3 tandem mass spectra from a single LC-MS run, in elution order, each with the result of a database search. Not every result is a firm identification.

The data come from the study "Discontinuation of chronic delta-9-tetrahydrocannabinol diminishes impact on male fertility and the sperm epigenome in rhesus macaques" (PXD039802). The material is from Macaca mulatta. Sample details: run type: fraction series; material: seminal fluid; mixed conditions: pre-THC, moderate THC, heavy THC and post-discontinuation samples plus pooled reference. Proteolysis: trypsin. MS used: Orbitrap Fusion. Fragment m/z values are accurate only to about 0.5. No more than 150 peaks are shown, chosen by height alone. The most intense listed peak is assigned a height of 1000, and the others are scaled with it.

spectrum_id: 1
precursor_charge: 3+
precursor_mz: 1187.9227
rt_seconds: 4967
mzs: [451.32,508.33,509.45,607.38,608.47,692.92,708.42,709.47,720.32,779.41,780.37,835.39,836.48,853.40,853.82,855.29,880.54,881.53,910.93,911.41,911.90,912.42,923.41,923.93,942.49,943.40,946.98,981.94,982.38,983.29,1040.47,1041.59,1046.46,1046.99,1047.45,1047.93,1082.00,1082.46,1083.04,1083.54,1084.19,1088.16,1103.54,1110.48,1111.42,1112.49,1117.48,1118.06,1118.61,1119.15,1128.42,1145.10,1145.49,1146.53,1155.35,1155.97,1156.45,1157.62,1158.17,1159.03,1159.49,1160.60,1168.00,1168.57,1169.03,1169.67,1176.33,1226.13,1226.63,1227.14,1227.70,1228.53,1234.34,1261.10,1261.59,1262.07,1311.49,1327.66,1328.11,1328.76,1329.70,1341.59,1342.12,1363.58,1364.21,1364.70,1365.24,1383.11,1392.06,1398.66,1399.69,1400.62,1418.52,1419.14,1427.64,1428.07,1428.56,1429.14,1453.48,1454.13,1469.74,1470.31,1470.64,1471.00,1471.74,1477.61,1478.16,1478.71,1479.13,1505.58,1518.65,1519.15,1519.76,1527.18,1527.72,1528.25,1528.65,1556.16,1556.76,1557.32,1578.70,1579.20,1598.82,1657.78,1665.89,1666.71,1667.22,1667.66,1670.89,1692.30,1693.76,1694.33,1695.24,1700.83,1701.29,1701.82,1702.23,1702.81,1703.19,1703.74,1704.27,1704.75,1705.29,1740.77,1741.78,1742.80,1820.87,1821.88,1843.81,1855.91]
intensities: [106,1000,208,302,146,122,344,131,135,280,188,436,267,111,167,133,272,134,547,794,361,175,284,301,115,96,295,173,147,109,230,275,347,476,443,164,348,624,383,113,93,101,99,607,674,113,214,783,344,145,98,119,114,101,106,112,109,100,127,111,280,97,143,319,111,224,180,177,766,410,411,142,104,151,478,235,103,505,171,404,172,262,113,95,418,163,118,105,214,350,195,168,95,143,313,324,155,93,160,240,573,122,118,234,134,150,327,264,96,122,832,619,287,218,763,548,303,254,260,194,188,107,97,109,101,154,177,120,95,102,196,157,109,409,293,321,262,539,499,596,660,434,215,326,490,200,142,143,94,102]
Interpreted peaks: y1 +K(tmtpro) = 451.32; y2 +G = 508.33; y3 +V = 607.38; y4 +T = 708.42; y5 +A = 779.41; y6 +T = 880.54; y7 +C(cam) = 1040.47; y9 +GE = 1226.63; y10 +T = 1327.66; y11 +A = 1398.66; y12 +A = 1469.74; y13 +E = 1598.82; y14++ +A = 835.39; y15 +A = 1740.77; y16 +D = 1855.91; y17++ +K(tmtpro) = 1145.10; y18++ +Y = 1226.13; y20++ +C(cam)D = 1363.58; y23++ +WQ(deam)D = 1578.70; b6 = 1111.42; b9++ +YK(tmtpro)D = 911.41; b10++ +A = 946.98; b12++ +AE = 1046.99; b13++ +A = 1082.46; b14++ +A = 1118.06; b15++ +T = 1168.57; b17++ +GE = 1261.59; b18++ +C(cam) = 1341.59; b19++ +T = 1392.06; b20++ +A = 1428.07; b21++ +T = 1478.16; b22++ +V = 1527.72; b23++ +G = 1556.16; y2 isotope = 509.45; y3 isotope = 608.47; y4 isotope = 709.47; y6 isotope = 881.53; b6 isotope = 1112.49; y11 isotope = 1399.69
Possible identities:
1. (tmtpro)-TWQ(deam)DC(cam)DYK(tmtpro)DAAEAATGEC(cam)TATVGK(tmtpro) - 90%
Molecular formula: C133[13C]21H240N32[15N]6O53S2
Protein match: Cystatin kininogen-type domain-containing protein (KNG1, G7MK69)
Protein positions: 90-113

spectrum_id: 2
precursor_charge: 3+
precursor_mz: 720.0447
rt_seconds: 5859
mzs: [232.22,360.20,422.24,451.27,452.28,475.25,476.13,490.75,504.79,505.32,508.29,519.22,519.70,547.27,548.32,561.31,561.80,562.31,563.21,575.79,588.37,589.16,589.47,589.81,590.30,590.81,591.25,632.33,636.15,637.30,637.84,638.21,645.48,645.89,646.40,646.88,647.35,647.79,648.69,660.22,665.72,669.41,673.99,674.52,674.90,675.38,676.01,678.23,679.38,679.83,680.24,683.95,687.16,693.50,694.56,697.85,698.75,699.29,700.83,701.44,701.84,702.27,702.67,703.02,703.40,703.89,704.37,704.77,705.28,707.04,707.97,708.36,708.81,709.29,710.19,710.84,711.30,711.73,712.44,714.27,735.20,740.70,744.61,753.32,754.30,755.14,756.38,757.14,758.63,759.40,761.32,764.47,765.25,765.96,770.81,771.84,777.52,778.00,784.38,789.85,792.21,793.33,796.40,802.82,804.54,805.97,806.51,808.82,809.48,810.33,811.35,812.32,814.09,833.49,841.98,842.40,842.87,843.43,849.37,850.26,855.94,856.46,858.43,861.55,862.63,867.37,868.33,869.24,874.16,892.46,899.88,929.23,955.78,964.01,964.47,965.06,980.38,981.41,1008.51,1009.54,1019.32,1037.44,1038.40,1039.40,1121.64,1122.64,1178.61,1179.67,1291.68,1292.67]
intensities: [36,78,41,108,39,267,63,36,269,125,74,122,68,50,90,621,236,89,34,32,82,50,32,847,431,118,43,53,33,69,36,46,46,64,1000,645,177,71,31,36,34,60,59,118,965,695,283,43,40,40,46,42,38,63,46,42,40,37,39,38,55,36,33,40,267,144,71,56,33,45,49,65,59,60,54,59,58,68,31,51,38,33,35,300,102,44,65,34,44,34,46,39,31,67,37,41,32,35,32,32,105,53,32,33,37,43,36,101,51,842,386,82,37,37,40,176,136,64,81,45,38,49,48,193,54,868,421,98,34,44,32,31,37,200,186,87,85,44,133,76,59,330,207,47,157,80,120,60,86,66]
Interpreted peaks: y2 +GR = 232.22; y4 +GA = 360.20; y5 +D = 475.25; y7 +N(deam)Y = 753.32; y8 +G = 810.33; y9 +G = 867.37; y10 +I = 980.38; y11 +G = 1037.44; y11++ = 519.22; b3 +(tmtpro)-AVI = 588.37; b4 +G = 645.48; b6 +SE = 861.55; b7 +F = 1008.51; b7++ = 504.79; b8 +I = 1121.64; b8++ = 561.31; b9 +G = 1178.61; b9++ = 589.81; b10 +I = 1291.68; b10++ = 646.40; b11++ +G = 674.90; b12++ +G = 703.40; b17++ = 964.01; y9-H2O = 849.37; y17++ or b14++ = 842.40; y5 isotope = 476.13; y7 isotope = 754.30; y8 isotope = 811.35; y9-H2O isotope = 850.26; b6 isotope = 862.63; y9 isotope = 868.33; y10 isotope = 981.41; b7 isotope = 1009.54; y11 isotope = 1038.40; b8 isotope = 1122.64; b9 isotope = 1179.67; b10 isotope = 1292.67
Possible identities:
1. (tmtpro)-AVIGSEFIGIGGN(deam)YDGAGR - 95%
Molecular formula: C89[13C]7H149N23[15N]2O31

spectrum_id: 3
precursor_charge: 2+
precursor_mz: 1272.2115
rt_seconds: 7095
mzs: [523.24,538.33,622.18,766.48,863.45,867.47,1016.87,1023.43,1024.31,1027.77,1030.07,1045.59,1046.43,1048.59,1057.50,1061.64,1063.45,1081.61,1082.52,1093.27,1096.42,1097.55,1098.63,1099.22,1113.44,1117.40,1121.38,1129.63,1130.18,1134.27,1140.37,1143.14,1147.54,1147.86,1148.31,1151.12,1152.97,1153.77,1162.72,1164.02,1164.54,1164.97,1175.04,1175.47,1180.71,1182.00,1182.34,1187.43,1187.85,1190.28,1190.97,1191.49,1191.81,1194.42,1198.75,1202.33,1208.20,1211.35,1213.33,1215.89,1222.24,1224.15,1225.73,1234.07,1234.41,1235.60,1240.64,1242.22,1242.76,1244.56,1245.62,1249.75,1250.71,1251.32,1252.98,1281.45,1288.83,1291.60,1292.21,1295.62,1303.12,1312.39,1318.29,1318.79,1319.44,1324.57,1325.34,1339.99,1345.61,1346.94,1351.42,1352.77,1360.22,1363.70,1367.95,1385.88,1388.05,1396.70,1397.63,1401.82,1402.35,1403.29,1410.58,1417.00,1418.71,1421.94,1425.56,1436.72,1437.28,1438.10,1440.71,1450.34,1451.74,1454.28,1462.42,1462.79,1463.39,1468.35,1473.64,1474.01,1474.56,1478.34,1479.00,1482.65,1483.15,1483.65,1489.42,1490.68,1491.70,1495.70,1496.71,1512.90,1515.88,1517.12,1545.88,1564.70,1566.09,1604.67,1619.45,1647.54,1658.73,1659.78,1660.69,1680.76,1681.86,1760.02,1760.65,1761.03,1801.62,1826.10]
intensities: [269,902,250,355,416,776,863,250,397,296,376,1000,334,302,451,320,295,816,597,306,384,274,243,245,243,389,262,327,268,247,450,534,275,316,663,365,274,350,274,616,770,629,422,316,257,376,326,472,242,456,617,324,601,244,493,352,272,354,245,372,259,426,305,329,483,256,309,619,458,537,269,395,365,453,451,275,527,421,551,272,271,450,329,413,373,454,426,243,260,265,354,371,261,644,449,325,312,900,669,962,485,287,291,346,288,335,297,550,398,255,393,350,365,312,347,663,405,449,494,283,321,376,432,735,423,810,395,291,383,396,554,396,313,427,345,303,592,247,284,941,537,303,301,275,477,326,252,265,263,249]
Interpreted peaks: y2 +SK(tmtpro) = 538.33; y4 +LD = 766.48; y5 +T = 867.47; y7 +TL = 1081.61; y8 +V = 1180.71; y10 +SE = 1396.70; y11 +V = 1495.70; y13 +GQ = 1680.76; b5 = 863.45; b7 +GQ = 1048.59; b8 +V = 1147.54; b10 +SE = 1363.70; b11 +V = 1462.79; y8-H2O = 1162.72; b8-H2O = 1129.63; b10-H2O = 1345.61; y7 isotope = 1082.52; y10 isotope = 1397.63
Possible identities:
1. (tmtpro)-TSQIQ(deam)GQVSEVTLTLDSK(tmtpro) - 45%
2. (tmtpro)-TSQ(deam)IQGQVSEVTLTLDSK(tmtpro) - 40%
3. (tmtpro)-TSQIQGQ(deam)VSEVTLTLDSK(tmtpro) - 15%